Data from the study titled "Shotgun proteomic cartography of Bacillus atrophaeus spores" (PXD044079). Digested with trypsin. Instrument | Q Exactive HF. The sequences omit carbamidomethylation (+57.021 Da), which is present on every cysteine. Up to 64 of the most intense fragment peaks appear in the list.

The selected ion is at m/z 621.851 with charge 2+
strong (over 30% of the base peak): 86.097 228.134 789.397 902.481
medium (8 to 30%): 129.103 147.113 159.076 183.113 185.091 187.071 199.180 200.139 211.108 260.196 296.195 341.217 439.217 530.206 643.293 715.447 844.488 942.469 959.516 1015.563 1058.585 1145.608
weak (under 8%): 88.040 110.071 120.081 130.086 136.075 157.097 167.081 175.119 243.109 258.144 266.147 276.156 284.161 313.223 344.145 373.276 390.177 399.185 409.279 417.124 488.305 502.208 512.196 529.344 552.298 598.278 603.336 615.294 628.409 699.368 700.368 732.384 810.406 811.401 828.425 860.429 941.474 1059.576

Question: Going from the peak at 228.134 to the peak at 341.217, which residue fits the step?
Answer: The match is leucine or isoleucine (L/I): gap 113.083, residue mass 113.084.

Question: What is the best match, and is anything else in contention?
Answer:
#1 LNIIGEDDIIK: 0.99

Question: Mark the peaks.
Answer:
immonium L/I 86.097
immonium D 88.040
y1-H2O 129.103
y1-NH3 130.086
y1 147.113
a2 200.139
b2-NH3 211.108
b2 228.134
y2 260.196
a3 313.223
b3 341.217
internal DDI 344.145
y3 373.276
internal GEDD 417.124
y4 488.305
y5 603.336
y7 789.397
y8 902.481
y9 1015.563
Further peaks fit a co-eluting peptide: DALNQFLYEK [z=2] - b2 187.071, y2 276.156, y3 439.217, y4 552.298, y5 699.368, y7 941.474